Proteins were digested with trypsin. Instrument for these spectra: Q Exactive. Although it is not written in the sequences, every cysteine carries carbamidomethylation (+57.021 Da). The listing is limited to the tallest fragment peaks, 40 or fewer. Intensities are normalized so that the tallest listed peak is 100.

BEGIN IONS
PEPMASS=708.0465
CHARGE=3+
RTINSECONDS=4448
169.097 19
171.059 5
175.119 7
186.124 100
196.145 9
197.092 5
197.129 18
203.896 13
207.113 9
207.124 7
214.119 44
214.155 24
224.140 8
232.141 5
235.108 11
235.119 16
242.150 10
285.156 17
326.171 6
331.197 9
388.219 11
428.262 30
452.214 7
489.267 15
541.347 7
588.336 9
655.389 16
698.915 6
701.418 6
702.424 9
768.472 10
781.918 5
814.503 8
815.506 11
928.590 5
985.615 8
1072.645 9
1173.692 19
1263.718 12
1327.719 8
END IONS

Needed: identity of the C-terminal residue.
R, that is, arginine.

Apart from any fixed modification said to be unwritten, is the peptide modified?
Yes. On the peptide: oxidation on M11.

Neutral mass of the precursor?
Computed: 2121.118 Da. Method: (m/z − 1.00728) × 3.

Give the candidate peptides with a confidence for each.
  NVAYLPHGQNM[Oxidation]LLNLPVGR | high

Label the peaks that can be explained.
175.119: y1+ +R, 232.141: y2+ +G, 428.262: y4+ +PV, 541.347: y5+ +L, 655.389: y6+ +N, 768.472: y7+ +L, 1327.719: y12+, 214.119: b2+ +NV, 285.156: b3+ +A, 1263.718: y12-CH4SO+, 197.092: b2-NH3+, 186.124: a2+, 197.129: internal PV, 207.113: internal AY-CO, 207.124: internal PH-CO, 235.108: internal AY, 235.119: internal PH
Another precursor seems to contribute: QLTSGLLLVTGPSK (2+, m/z 707.42): 242.150: b2+, 331.197: y3+, 388.219: y4+, 489.267: y5+, 588.336: y6+, 701.418: y7+, 814.503: y8+